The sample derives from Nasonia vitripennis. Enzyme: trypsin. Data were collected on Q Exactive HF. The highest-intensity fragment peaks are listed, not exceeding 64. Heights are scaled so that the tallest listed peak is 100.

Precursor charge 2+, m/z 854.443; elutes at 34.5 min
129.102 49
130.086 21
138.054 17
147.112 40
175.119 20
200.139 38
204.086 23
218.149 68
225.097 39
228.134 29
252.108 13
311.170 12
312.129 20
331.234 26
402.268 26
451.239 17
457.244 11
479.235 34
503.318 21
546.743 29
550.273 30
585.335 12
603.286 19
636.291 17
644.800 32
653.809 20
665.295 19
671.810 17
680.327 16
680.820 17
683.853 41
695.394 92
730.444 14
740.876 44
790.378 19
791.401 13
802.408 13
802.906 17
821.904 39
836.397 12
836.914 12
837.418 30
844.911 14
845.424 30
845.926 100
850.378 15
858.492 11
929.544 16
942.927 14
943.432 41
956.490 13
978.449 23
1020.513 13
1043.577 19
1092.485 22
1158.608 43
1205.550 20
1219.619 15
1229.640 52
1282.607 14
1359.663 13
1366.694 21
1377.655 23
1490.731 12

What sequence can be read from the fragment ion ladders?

The precursor ion (m/z 854.443, charge 2+) has a neutral mass of 1706.871 Da.

Take water plus a proton (19.018) as the start and read the y series from the C-terminus:
y1 147.112: +128.094 = K
y2 218.149: +71.037 = A
y3 331.234: +113.085 = L/I
y4 402.268: +71.034 = A
y5 503.318: +101.050 = T
y7 730.444: +227.126 = tentatively A + R, or L/I + N, or Q + V, order unknown
y9 929.544: +199.100 = tentatively A + Q, order unknown
y10 1043.577: +114.033 = N
y11 1158.608: +115.031 = D
y12 1229.640: +71.032 = A
y13 1366.694: +137.054 = H
MH+ minus the last y ion: 341.18 = a stretch that the mass alone does not identify

Starting from a proton (1.007), the b series reads from the N-terminus:
b2 228.134: +227.127 = tentatively A + R, or L/I + N, or Q + V, order unknown
b4 479.235: +251.101 = tentatively H + N, order unknown
b5 550.273: +71.038 = A
b6 665.295: +115.022 = D
b8 850.378: +185.083 = tentatively A + N, or G + Q, order unknown
b10 1092.485: +242.107 = tentatively E + L/I, or N + Q, order unknown
b11 1205.550: +113.065 = L/I
b? 1377.655: +172.105 = a stretch that the mass alone does not identify
b? 1490.731: +113.076 = L/I
Gap between the last b ion and the whole peptide (MH+, less water): 199.14 = tentatively A + K, order unknown

Between the cleavages of b 228.134 and y 1366.694, by the precursor mass: 114.06 = N
Between the cleavages of b 850.378 and y 929.544, by the precursor mass: 71.04 = A
Between the cleavages of b 850.378 and y 730.444, by the precursor mass: 128.06 = Q
Between the cleavages of b 1092.485 and y 730.444, by the precursor mass: 114.04 = N

From these steps alone: [227.127 Da]NHADNAQNLTALAK. Each L may be isoleucine.

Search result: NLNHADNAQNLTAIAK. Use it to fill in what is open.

NL accounts for the 227.127 gap (calc. 227.127).
The whole peptide comes to 1706.870 Da, against 1706.871 measured.

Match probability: 0.99
Assignments:
845.926 → precursor-NH3 2+
218.149 → y2
1229.640 → y12
129.102 → y1-H2O
740.876 → y14 2+
1158.608 → y11
683.853 → y13 2+
147.112 → y1
200.139 → a2
479.235 → b4
644.800 → b12-H2O 2+
550.273 → b5
228.134 → b2
546.743 → b10 2+
402.268 → y4
331.234 → y3
1377.655 → b13
1092.485 → b10
503.318 → y5
1366.694 → y13
130.086 → y1-NH3
1205.550 → b11
653.809 → b12 2+
665.295 → b6
603.286 → b11 2+
1043.577 → y10
451.239 → a4
680.820 → b13-NH3 2+
680.327 → b13-H2O 2+
929.544 → y9
850.378 → b8
730.444 → y7
252.108 → internal NH
1490.731 → b14